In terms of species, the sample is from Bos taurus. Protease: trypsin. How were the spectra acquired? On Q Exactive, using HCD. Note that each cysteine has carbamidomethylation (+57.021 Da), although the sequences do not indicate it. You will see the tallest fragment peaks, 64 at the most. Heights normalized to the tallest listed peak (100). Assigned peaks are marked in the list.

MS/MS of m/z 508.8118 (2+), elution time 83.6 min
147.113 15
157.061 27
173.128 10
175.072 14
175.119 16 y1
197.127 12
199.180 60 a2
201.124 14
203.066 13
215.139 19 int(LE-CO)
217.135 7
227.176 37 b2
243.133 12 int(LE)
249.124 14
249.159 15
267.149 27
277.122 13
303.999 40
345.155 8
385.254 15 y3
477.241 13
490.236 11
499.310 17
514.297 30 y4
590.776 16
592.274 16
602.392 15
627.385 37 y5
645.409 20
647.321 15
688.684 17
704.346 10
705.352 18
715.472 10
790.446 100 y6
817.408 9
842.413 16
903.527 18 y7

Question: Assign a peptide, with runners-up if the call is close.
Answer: ILYLEIPR - 0.99

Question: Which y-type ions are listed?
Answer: y1, y3, y4, y5, y6 and y7.